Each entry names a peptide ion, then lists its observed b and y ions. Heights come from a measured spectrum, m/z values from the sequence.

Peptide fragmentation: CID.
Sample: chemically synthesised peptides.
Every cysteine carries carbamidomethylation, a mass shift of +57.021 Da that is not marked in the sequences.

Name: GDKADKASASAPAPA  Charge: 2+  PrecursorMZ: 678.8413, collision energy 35
258.1448 2 y3
301.1506 1 b3
355.1976 21 y4
372.1878 4 b4
426.2347 10 y5
487.2147 7 b5
513.2667 2 y6
584.3038 7 y7
585.7911 43 b13²⁺
592.8171 25 y13²⁺
615.3097 11 b6
634.3175 20 b14²⁺
671.3359 6 y8
742.3730 5 y9
773.3788 12 b8
844.4159 16 b9
870.4680 11 y10
931.4479 25 b10
985.4949 7 y11
1002.4850 73 b11
1056.5320 7 y12
1099.5378 3 b12
1170.5750 100 b13

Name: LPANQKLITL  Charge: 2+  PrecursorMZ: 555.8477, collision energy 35
211.1441 5 b2
233.1496 34 y2
282.1812 3 b3
294.2100 1 y5²⁺
326.6925 2 b6²⁺
346.2336 3 y3
358.2393 1 y6²⁺
383.2345 3 b7²⁺
396.2242 13 b4
415.2607 1 y7²⁺
439.7766 7 b8²⁺
450.7793 2 y8²⁺
459.3177 2 y4
490.3004 48 b9²⁺
499.3057 100 y9²⁺
524.2827 9 b5
587.4127 6 y5
652.3777 6 b6
715.4713 3 y6
765.4617 15 b7
829.5142 6 y7
878.5458 58 b8
900.5513 15 y8
979.5935 5 b9
997.6041 3 y9

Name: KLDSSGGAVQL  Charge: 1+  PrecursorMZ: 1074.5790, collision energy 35
357.2133 3 b3
359.2289 1 y3
430.2660 1 y4
444.2453 2 b4
487.2875 1 y5
531.2773 4 b5
544.3090 2 y6
588.2988 6 b6
631.3409 2 y7
645.3203 7 b7
716.3574 27 b8
718.3730 6 y8
815.4258 100 b9
833.4000 3 y9
943.4843 63 b10
946.4840 4 y10

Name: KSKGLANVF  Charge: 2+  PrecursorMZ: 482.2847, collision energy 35
166.0863 20 y1
201.1290 1 b4²⁺
216.1343 7 b2
265.1547 16 y2
293.1896 1 b6²⁺
344.2292 6 b3
350.2110 5 b7²⁺
374.7213 1 y7²⁺
379.1976 2 y3
399.7452 100 b8²⁺
401.2507 3 b4
418.2372 1 y8²⁺
450.2347 10 y4
514.3348 21 b5
563.3188 1 y5
585.3719 29 b6
620.3402 3 y6
699.4148 23 b7
748.4352 6 y7
798.4832 36 b8
835.4672 33 y8

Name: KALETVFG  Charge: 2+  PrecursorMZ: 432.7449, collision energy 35
200.1394 1 b2
223.1077 44 y2
272.1605 1 b5²⁺
313.2234 3 b3
322.1761 4 y3
395.2289 58 b7²⁺
423.2238 13 y4
442.2660 7 b4
543.3137 4 b5
552.2664 3 y5
642.3821 100 b6
665.3505 1 y6
736.3876 1 y7
789.4505 7 b7

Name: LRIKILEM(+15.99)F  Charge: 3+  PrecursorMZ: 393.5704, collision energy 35
166.0863 14 y1
192.1419 1 b3²⁺
256.1894 1 b4²⁺
270.1924 1 b2
313.1216 2 y2
369.2734 3 b6²⁺
383.2765 1 b3
433.7947 7 b7²⁺
442.1642 1 y3
507.3124 100 b8²⁺
511.3715 1 b4
533.3099 1 y8²⁺
555.2483 1 y4
624.4556 1 b5
668.3324 1 y5
737.5396 1 b6
866.5822 1 b7
909.5114 1 y7

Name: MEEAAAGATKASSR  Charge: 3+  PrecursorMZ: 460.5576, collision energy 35
131.5791 1 y2²⁺
175.0951 1 y3²⁺
175.1190 1 y1
210.6137 1 y4²⁺
261.0904 25 b2
262.1510 3 y2
274.6612 1 y5²⁺
325.1850 1 y6²⁺
349.1830 1 y3
360.7036 1 y7²⁺
389.2143 5 y8²⁺
390.1329 8 b3
420.2201 5 y4
424.7329 10 y9²⁺
460.2514 1 y10²⁺
461.1701 1 b4
480.7264 1 b10²⁺
495.7700 23 y11²⁺
516.2449 1 b11²⁺
532.2072 1 b5
548.3151 1 y5
560.2913 100 y12²⁺
603.2443 1 b6
603.2770 1 b13²⁺
624.8126 77 y13²⁺
649.3628 2 y6
660.2657 1 b7
720.3999 1 y7
731.3029 1 b8
777.4213 2 y8
832.3505 1 b9
848.4584 1 y9
919.4955 1 y10
960.4455 1 b10
990.5327 1 y11
1031.4827 1 b11

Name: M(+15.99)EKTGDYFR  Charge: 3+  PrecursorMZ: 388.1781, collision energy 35
161.5973 4 y2²⁺
175.1190 23 y1
203.0938 1 b3²⁺
243.1290 45 y3²⁺
277.0853 13 b2
282.1283 2 b5²⁺
300.6425 10 y4²⁺
322.1874 100 y2
329.1532 6 y5²⁺
339.6418 48 b6²⁺
379.6770 37 y6²⁺
405.1802 5 b3
421.1735 13 b7²⁺
443.7245 76 y7²⁺
485.2507 70 y3
494.7077 4 b8²⁺
506.2279 4 b4
508.2458 45 y8²⁺
563.2494 6 b5
600.2776 10 y4
657.2991 4 y5
678.2763 9 b6
758.3468 7 y6
841.3397 1 b7

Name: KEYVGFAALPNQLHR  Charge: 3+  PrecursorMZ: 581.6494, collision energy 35
175.1190 2 y1
211.1077 1 b3²⁺
213.1346 1 y3²⁺
258.1448 1 b2
277.1639 1 y4²⁺
289.1526 1 b5²⁺
312.1779 5 y2
334.1854 1 y5²⁺
362.6869 1 b6²⁺
382.7117 54 y6²⁺
398.2054 5 b7²⁺
421.2082 1 b3
425.2619 7 y3
433.7240 5 b8²⁺
439.2538 10 y7²⁺
474.7723 3 y8²⁺
490.2660 2 b9²⁺
510.2909 3 y9²⁺
520.2766 3 b4
553.3205 6 y4
612.3358 4 y11²⁺
659.8431 2 b12²⁺
661.8701 4 y12²⁺
667.3634 7 y5
716.3852 1 b13²⁺
724.3665 4 b6
743.4017 21 y13²⁺
764.4162 100 y6
784.9146 8 b14²⁺
795.4036 12 b7
807.9230 41 y14²⁺
866.4407 37 b8
877.5002 5 y7
948.5374 3 y8
979.5247 21 b9
1019.5745 1 y9
1076.5775 1 b10
1166.6429 1 y10
1190.6205 1 b11
1223.6643 1 y11
1318.6790 1 b12
1322.7328 1 y12
1431.7631 1 b13

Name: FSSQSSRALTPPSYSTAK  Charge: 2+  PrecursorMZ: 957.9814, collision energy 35
319.1976 1 y3
322.1397 1 b3
406.2296 3 y4
450.1983 1 b4
476.2427 1 y9²⁺
482.7460 1 b9²⁺
533.2698 1 b10²⁺
537.2303 1 b5
568.3033 1 y11²⁺
569.2930 4 y5
624.2624 1 b6
630.3226 1 b12²⁺
646.3539 1 y12²⁺
656.3250 3 y6
673.8386 1 b13²⁺
689.8699 1 y13²⁺
733.3859 2 y14²⁺
753.3777 6 y7
755.3702 2 b14²⁺
780.3635 5 b7
797.4152 1 y15²⁺
798.8863 2 b15²⁺
840.9312 6 y16²⁺
849.4101 2 b16²⁺
850.4305 100 y8
851.4006 44 b8
884.9286 6 b17²⁺
951.4782 5 y9
964.4847 7 b9
1064.5623 3 y10
1065.5323 99 b10
1135.5994 4 y11
1162.5851 1 b11
1259.6378 1 b12
1291.7004 2 y12
1346.6699 4 b13
1378.7325 1 y13
1465.7645 2 y14
1509.7333 6 b14
1596.7653 4 b15
1680.8551 1 y16
1697.8130 3 b16
1767.8872 1 y17
1768.8501 4 b17

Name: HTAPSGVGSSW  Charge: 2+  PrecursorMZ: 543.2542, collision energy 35
205.0972 34 y1
239.1139 5 b2
276.1323 1 b6²⁺
292.1292 40 y2
310.1510 11 b3
325.6665 1 b7²⁺
354.1772 3 b8²⁺
379.1612 6 y3
397.6932 3 b9²⁺
407.2037 1 b4
436.1827 69 y4
441.2092 5 b10²⁺
494.2358 11 b5
551.2573 4 b6
592.2725 8 y6
650.3256 100 b7
679.3046 1 y7
707.3471 17 b8
776.3574 26 y8
794.3792 45 b9
847.3945 2 y9
881.4112 72 b10
948.4421 1 y10

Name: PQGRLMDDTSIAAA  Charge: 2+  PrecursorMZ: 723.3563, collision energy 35
226.1186 3 b2
232.1292 2 y3
283.1401 1 b3
345.2133 2 y4
432.2453 2 y5
439.2412 5 b4
457.2134 5 b8²⁺
507.7373 7 b9²⁺
533.2930 10 y6
551.2533 22 b10²⁺
552.3253 8 b5
582.2899 1 y11²⁺
607.7953 19 b11²⁺
643.3139 100 b12²⁺
648.3199 9 y7
678.8325 91 b13²⁺
683.3657 8 b6
763.3469 1 y8
798.3927 27 b7
894.3873 2 y9
913.4196 21 b8
1007.4714 1 y10
1014.4673 9 b9
1101.4994 8 b10
1163.5725 1 y11
1214.5834 13 b11
1220.5940 5 y12
1285.6205 3 b12
1356.6576 1 b13

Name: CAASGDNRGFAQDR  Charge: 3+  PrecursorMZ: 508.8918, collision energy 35
145.5766 1 y2²⁺
175.1190 2 y1
209.6059 1 y3²⁺
232.0750 8 b2
245.1244 1 y4²⁺
290.1459 1 y2
303.1122 10 b3
318.6586 1 y5²⁺
347.1694 1 y6²⁺
390.1442 2 b4
416.6720 1 b8²⁺
418.2045 1 y3
425.2199 1 y7²⁺
447.1656 1 b5
482.2414 46 y8²⁺
489.2416 3 y4
518.7169 1 b10²⁺
539.7549 3 y9²⁺
554.2355 1 b11²⁺
562.1926 5 b6
568.2656 12 y10²⁺
611.7816 27 y11²⁺
636.3100 1 y5
647.3002 100 y12²⁺
675.7782 2 b13²⁺
676.2355 2 b7
682.8187 9 y13²⁺
693.3315 1 y6
832.3366 1 b8
849.4326 1 y7
889.3581 1 b9
1036.4265 1 b10
1107.4636 1 b11

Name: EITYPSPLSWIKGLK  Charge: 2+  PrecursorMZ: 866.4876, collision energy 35
243.1339 1 b2
260.1969 1 y2
317.2183 2 y3
344.1816 4 b3
416.2580 1 y7²⁺
445.3133 3 y4
507.2449 6 b4
521.3264 5 y9²⁺
558.3973 3 y5
564.8424 2 y10²⁺
604.2977 3 b5
613.3688 31 y11²⁺
691.3297 1 b6
694.9005 23 y12²⁺
736.8928 4 b13²⁺
744.4767 3 y6
745.4243 19 y13²⁺
788.3825 4 b7
793.4349 2 b14²⁺
801.9663 7 y14²⁺
831.5087 5 y7
901.4666 1 b8
944.5928 3 y8
988.4986 1 b9
1041.6455 15 y9
1128.6776 7 y10
1174.5779 1 b10
1225.7303 100 y11
1287.6620 1 b11
1388.7937 5 y12
1415.7570 1 b12
1472.7784 1 b13
1489.8413 4 y13
1585.8624 2 b14
1602.9254 1 y14